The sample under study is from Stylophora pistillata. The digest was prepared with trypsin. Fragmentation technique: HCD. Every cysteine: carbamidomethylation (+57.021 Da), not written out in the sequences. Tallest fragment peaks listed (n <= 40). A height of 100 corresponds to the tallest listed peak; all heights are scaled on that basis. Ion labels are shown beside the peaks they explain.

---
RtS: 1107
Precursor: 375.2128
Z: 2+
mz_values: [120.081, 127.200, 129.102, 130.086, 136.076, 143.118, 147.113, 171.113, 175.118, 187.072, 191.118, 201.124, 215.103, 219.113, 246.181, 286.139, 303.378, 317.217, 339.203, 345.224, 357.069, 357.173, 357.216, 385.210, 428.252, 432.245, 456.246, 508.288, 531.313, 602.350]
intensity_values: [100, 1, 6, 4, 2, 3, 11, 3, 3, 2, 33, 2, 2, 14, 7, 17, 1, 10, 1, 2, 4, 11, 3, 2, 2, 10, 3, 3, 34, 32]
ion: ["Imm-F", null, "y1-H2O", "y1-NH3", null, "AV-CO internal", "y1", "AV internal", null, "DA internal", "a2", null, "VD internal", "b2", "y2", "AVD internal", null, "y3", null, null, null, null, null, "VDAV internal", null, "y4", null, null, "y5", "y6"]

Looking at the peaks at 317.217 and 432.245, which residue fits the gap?
A difference of 115.028 is observed; it matches aspartate (D), residue mass 115.027.

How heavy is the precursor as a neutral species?
A neutral mass of 748.411 Da follows from (m/z − 1.00728) × 2.

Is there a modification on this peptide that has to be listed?
No, nothing to report.

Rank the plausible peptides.
FAVDAVK, very strong, 99%

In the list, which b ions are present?
b2.